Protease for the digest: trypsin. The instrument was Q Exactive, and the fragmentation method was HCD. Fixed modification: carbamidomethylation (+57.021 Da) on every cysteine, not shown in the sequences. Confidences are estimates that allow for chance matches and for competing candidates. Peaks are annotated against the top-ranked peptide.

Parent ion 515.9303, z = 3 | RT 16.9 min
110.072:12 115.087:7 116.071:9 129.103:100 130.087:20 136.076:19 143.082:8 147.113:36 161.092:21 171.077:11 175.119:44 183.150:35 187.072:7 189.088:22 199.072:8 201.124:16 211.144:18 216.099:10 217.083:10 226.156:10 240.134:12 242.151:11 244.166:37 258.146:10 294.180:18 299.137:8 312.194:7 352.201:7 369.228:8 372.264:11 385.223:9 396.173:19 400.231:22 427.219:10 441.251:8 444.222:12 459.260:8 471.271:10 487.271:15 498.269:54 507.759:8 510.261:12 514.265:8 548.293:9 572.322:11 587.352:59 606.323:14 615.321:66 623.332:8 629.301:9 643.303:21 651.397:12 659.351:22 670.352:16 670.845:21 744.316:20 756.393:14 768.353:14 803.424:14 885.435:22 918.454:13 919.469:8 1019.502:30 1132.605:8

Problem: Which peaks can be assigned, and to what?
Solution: y1 +K 147.11, y5 587.35, y5^2 294.18, y7 +SE 803.42, y8 +D 918.45, y9 +T 1019.50, y11^2 +PL 615.32, b2 +TS 189.09, y1-18 129.10, y1-17 130.09, y11-18^2 606.32, y12-18^2 670.35, y12-17^2 670.85, b2-18 171.08, b3-18 299.14, a2 161.09, int. PLT 312.19, int. PLTD 427.22

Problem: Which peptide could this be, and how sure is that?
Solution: TSQPLTDSEPSQKK
Chance of being right: 0.99

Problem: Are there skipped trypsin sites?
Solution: 1; cleavage was missed after K13.